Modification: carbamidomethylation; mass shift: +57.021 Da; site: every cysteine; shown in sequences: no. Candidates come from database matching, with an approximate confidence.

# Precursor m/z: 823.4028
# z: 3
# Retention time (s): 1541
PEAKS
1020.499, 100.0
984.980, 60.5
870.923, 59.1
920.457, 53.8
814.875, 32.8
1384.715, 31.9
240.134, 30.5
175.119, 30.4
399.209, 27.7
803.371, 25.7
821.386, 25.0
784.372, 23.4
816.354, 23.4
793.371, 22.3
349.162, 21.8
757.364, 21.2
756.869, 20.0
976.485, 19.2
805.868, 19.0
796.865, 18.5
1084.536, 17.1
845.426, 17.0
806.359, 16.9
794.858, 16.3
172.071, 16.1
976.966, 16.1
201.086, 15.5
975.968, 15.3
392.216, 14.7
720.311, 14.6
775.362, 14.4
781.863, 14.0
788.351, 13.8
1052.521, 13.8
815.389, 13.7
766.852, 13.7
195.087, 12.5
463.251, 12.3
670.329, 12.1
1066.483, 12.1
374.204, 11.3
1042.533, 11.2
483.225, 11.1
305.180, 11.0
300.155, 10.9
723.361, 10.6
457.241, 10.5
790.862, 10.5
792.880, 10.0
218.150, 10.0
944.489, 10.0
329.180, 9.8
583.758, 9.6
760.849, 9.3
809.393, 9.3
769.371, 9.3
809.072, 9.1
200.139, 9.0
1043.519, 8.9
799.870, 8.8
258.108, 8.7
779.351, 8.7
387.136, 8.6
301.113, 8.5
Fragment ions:
y1: 175.119
y7: 920.457
y12^2: 756.869
y13^2: 821.386
y14^2: 870.923
y16^2: 984.980
y17^2: 1020.499
y18^2: 1084.536
y18^3: 723.361
b2: 172.071
b3: 301.113
y8-17: 1066.483
y16-18^2: 975.968
b5-17: 483.225
int AEV: 300.155
int AEK: 329.180
y12^2 iso1: 757.364
Proposed peptides:
1) (carb)-GAEKAEVVETTQVYTEEETRR [90%]
Modified residues: carbamylation on the N-terminus
Calculated monoisotopic mass: 2467.1827 Da
From protein: Plectin (PLEC, Q15149)
Organism: Homo sapiens
Measured neutral mass: 2467.187 Da

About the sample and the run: The sample was taken from Homo sapiens. Recorded for this sample: material: lung tissue; clinical group: lung squamous cell carcinoma tumor; method: label-free LC-MS/MS, Q Exactive, basic reversed-phase fractionation; fraction: bRPLC fraction 11. The proteins were cleaved with trypsin. The fragments were produced by HCD.